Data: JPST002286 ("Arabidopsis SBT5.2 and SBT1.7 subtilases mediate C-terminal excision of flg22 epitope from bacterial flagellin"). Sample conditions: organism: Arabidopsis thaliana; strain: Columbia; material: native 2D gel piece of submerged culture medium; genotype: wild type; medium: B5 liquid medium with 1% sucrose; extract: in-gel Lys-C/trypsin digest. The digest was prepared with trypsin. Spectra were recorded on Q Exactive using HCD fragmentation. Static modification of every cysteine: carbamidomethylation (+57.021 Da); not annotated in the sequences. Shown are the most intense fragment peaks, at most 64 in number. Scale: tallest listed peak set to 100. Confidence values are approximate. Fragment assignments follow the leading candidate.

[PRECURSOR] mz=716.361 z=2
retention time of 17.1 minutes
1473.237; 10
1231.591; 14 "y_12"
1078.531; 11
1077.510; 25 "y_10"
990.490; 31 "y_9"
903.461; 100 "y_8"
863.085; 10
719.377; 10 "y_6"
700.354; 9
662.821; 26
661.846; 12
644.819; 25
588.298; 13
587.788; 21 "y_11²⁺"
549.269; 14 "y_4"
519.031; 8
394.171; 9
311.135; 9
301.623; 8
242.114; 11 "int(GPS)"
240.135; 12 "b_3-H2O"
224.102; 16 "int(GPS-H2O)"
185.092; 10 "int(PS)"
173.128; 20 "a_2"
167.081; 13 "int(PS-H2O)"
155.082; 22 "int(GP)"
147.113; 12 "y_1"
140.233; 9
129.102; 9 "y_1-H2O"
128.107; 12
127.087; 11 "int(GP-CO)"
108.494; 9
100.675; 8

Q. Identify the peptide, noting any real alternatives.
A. VTGPSSPSGICIEK, 0.99

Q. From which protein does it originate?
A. (thale cress) hypothetical protein (AT9943_LOCUS20880, A0A7G2FCC5, Arabidopsis thaliana), residues 193 to 206 (not unique: other genes encoding it, 2).

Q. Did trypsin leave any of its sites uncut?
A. Zero.

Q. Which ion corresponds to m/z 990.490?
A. The ion y_9 accounts for m/z 990.490: the last 9 residues (SPSGICIEK), charge 1+.